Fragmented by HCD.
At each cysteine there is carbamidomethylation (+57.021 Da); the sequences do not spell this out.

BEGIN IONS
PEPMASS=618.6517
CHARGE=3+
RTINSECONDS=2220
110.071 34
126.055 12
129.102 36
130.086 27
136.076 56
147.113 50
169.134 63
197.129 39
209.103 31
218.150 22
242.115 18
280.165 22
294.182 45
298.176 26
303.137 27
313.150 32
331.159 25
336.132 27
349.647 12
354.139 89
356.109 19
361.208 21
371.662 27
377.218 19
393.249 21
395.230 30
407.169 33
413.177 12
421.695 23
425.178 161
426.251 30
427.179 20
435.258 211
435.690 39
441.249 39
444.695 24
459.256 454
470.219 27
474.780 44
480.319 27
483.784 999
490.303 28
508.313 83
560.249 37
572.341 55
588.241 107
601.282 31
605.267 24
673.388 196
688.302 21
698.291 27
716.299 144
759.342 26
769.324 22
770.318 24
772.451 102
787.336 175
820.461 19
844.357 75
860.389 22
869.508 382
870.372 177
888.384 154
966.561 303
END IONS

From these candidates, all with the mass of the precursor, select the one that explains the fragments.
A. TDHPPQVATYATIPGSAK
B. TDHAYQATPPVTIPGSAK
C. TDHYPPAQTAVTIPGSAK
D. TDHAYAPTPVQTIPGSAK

Answer: B
How many b and y ions match? 6 for A, 17 for B, 7 for C and 8 for D.

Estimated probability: 99%
Peak annotations: 147.113 -> y1, 218.150 -> y2, 459.256 -> y5, 572.341 -> y6, 673.388 -> y7, 772.451 -> y8, 869.508 -> y9, 435.258 -> y9(2+), 966.561 -> y10, 483.784 -> y10(2+), 354.139 -> b3, 425.178 -> b4, 588.241 -> b5, 716.299 -> b6, 787.336 -> b7, 888.384 -> b8, 444.695 -> b8(2+), 129.102 -> y1-18, 130.086 -> y1-17, 441.249 -> y5-18, 426.251 -> y9-18(2+), 474.780 -> y10-18(2+), 336.132 -> b3-18, 407.169 -> b4-18, 698.291 -> b6-18, 349.647 -> b6-18(2+), 769.324 -> b7-18, 870.372 -> b8-18, 435.690 -> b8-18(2+), 560.249 -> a5, 688.302 -> a6, 759.342 -> a7, 860.389 -> a8, 169.134 -> int. PV-28, 197.129 -> int. PV, 209.103 -> int. HA, 242.115 -> int. PGS, 280.165 -> int. PVT-18, 294.182 -> int. PPV, 298.176 -> int. PVT, 313.150 -> int. PGSA, 395.230 -> int. TPPV, 508.313 -> int. PPVTI, 110.071 -> H immonium, 136.076 -> Y immonium